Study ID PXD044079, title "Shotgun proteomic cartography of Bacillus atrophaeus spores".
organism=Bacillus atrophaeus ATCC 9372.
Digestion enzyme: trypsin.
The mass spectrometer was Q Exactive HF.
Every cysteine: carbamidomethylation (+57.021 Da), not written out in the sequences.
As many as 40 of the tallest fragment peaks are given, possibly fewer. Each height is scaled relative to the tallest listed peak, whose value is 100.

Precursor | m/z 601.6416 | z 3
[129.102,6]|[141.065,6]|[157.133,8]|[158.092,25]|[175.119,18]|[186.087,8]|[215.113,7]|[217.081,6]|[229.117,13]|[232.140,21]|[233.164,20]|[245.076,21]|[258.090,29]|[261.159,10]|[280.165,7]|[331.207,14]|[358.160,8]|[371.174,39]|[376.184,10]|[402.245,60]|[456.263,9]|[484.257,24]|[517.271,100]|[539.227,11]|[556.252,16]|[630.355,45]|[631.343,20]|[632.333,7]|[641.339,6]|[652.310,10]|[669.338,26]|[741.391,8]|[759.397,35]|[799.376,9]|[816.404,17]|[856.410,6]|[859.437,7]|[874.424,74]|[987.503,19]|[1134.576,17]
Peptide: NAPCLIFIDEIDAVGR (confidence 99%)
Mods: only the fixed ones
Monoisotopic mass: 1801.9033 Da
Mass error: -0.2 ppm
Matched intensity: 91%
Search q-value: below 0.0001
Measured neutral mass: 1801.903 Da
Order taken from the database: N1-A2, P3-L5
Fragment matches: {"a(2)": 158.09, "y(1)": 175.12, "b(2)": 186.09, "y(2)-NH3": 215.11, "int. DE-CO": 217.08, "int. ID": 229.12, "y(2)": 232.14, "int. IF-CO": 233.16, "int. DE": 245.08, "int. PC": 258.09, "int. IF": 261.16, "y(3)": 331.21, "int. IDE": 358.16, "int. PCL": 371.17, "int. FID": 376.18, "y(4)": 402.25, "int. PCLI": 484.26, "y(5)": 517.27, "b(5)-NH3": 539.23, "b(5)": 556.25, "y(6)": 630.36, "a(6)": 641.34, "b(6)-NH3": 652.31, "b(6)": 669.34, "y(7)-H2O": 741.39, "y(7)": 759.40, "b(7)-NH3": 799.38, "b(7)": 816.40, "y(8)-H2O": 856.41, "y(8)": 874.42, "y(9)": 987.50, "y(10)": 1134.58}